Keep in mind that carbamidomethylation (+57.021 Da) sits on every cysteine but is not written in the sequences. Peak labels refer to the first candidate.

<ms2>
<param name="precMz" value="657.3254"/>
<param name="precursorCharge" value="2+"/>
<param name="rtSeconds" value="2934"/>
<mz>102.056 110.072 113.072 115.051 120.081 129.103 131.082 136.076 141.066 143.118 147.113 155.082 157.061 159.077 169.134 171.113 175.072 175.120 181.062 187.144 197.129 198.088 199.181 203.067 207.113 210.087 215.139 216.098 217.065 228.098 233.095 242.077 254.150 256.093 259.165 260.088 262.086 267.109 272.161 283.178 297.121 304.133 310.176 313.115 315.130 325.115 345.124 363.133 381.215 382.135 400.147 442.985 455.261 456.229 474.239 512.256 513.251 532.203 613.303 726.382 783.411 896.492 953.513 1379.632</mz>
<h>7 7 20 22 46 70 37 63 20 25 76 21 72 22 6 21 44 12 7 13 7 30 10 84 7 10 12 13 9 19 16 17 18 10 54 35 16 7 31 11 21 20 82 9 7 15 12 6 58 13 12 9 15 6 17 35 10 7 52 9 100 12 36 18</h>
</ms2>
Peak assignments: y1 (147.113), y2 (310.176), y3 (381.215), y4 (512.256), y5 (613.303), y6 (726.382), y7 (783.411), y8 (896.492), y9 (953.513), b2 (203.067), b3 (260.088), y1-H2O (129.103), b3-H2O (242.077), b5-H2O (400.147), a2 (175.072), int GT-CO (131.082), int GT-H2O (141.066), int GL-CO (143.118), int GT (159.077), int GL (171.113), int LT-CO (187.144), int LT-H2O (197.129), int GTG-H2O (198.088), int LT (215.139), int GTG (216.098), int TM (233.095), int TGL-H2O (254.150), int TGL (272.161), int TMA (304.133), imm Y (136.076)
Peptide call: SDGTGLGLTMAYK [almost certain]
Molecular formula: C56H92N14O20S
Mass error: +2.2 ppm
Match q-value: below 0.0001
Precursor neutral mass: 1312.636 Da
Residues the ladder does not order: S1-D2

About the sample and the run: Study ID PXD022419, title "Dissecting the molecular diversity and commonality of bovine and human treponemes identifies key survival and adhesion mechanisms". Conditions of this sample: material: cell pellet. Proteolysis: trypsin. Acquisition was done on Q Exactive.